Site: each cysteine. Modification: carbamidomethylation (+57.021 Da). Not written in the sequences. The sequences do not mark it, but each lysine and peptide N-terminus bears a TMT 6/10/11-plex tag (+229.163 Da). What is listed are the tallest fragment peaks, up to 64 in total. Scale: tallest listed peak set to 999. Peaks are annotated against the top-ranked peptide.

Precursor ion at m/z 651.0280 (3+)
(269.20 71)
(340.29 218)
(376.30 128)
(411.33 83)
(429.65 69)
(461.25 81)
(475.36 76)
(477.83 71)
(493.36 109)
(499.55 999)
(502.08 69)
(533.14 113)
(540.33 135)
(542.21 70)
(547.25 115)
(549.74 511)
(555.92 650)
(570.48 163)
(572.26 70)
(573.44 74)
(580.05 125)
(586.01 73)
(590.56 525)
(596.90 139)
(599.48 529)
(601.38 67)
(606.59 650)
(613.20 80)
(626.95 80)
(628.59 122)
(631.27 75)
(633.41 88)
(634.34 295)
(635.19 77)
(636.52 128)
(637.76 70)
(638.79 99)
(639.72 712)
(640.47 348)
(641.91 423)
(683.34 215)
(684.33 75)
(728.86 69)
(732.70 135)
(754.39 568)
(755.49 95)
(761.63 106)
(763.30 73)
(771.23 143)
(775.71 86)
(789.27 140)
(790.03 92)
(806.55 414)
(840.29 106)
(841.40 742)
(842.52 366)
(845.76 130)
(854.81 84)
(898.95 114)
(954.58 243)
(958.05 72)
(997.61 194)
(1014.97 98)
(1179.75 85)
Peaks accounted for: 269.20 is y2 +LH, 340.29 is y3 +A, 411.33 is y4 +A, 540.33 is y5 +E, 754.39 is y7 +VD, 841.40 is y8 +S, 954.58 is y9 +L, 477.83 is y9++, 542.21 is y10++ +E, 570.48 is b4, 683.34 is b5 +L, 997.61 is b8 +ANE, 499.55 is b8++, 555.92 is b9++ +L, 771.23 is b13++, 806.55 is b14++ +A, 898.95 is b16++ +AL, 590.56 is b10-H2O++ or y11-H2O++, 599.48 is y11++ or b10++, 684.33 is b5 13C, 755.49 is y7 13C, 842.52 is y8 13C
Best hit: IGGILANELSVDEAALH, very strong
Formula: C83[13C]4H144N21[15N]O28; Calculated monoisotopic mass: 1950.0625 Da; Error: -0.2 ppm; Bond coverage: 11 of 16; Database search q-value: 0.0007; Precursor neutral mass: 1950.062 Da; Stretches of unproven order: I1-I4, A6-N7, V11-D12

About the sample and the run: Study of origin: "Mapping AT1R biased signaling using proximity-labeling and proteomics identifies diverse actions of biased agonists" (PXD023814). Derived from Homo sapiens. Experimental condition: material: cells (streptavidin-enriched proximity-labeled proteins); genotype: doxycycline-inducible AT1R-APEX overexpression; extract: biotin-streptavidin enrichment; method: TMT multiplexed labeling, Orbitrap. For digestion, trypsin was used. Ion dissociation was performed by CID. Low-resolution MS/MS; allow 0.5 m/z on fragment masses.